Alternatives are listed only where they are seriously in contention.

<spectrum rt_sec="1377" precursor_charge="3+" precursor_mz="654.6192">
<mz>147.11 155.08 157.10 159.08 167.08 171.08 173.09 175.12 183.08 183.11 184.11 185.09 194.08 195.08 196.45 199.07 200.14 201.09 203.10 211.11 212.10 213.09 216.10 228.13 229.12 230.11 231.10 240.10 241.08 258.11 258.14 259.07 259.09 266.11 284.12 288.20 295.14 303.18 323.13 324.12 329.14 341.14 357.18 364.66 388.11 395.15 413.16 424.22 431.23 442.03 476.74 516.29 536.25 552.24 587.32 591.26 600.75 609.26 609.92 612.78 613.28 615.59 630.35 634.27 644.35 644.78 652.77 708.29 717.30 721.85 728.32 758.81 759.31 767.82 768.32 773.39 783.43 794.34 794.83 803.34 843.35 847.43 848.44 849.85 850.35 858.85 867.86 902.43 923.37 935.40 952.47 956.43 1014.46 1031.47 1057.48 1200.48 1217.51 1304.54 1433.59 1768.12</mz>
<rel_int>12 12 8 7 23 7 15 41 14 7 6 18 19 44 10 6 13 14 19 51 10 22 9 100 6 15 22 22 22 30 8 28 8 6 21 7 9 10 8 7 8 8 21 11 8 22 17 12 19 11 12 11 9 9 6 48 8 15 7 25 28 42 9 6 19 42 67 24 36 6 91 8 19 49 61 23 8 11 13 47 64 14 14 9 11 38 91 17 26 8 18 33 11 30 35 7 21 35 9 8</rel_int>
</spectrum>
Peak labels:
| m/z | ion |
|---|---|
| 175.12 | y1+ |
| 303.18 | y2+ |
| 431.23 | y3+ |
| 591.26 | y4+ |
| 728.32 | y5+ |
| 364.66 | y5++ |
| 843.35 | y6+ |
| 956.43 | y7+ |
| 1057.48 | y8+ |
| 1217.51 | y9+ |
| 609.26 | y9++ |
| 1304.54 | y10+ |
| 652.77 | y10++ |
| 1433.59 | y11+ |
| 717.30 | y11++ |
| 767.82 | y12++ |
| 803.34 | y13++ |
| 867.86 | y14++ |
| 228.13 | b2+ |
| 357.18 | b3+ |
| 1200.48 | y9-NH3+ |
| 600.75 | y9-NH3++ |
| 708.29 | y11-H2O++ |
| 758.81 | y12-H2O++ |
| 759.31 | y12-NH3++ |
| 794.34 | y13-H2O++ |
| 858.85 | y14-H2O++ |
| 923.37 | y15-NH3++ |
| 211.11 | b2-NH3+ |
| 200.14 | a2+ |
| 155.08 | int(AT-H2O) |
| 173.09 | int(AT) |
| 183.08 | int(EA-H2O) |
| 201.09 | int(EA) |
| 203.10 | int(TE-CO) |
| 213.09 | int(TE-H2O) |
| 229.12 | int(LD) |
| 230.11 | int(QE-CO) |
| 231.10 | int(TE) |
| 240.10 | int(QE-H2O) |
| 258.11 | int(QE) |
| 329.14 | int(QEA) |
| 768.32 | y12++ isotope |
| 794.83 | y13-H2O++ isotope |
Peptide call: VQEATESC(cam)TLDHC(cam)QQR
Match probability: 99%
Modified residues: carbamidomethylation on C8 and carbamidomethylation on C13; Calculated mass: 1960.8367 Da; Precursor mass error: -0.5 ppm; Intensity explained: 62%; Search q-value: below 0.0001; Protein: Methionine adenosyltransferase 2 subunit beta (MAT2B, A0A671TSU7); Residues: 204-219; Neutral mass: 1960.836 Da; Order not fixed by the main ion series: V1-Q2

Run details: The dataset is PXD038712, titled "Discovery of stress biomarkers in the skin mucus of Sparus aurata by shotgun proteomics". The sample under study is from Sparus aurata. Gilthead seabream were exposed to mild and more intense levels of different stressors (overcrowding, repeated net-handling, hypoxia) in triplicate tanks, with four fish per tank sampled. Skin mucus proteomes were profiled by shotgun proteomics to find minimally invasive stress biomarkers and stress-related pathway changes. Sample conditions: material: skin mucus; treatment: hypoxia. Protease: trypsin. Acquired on Q Exactive.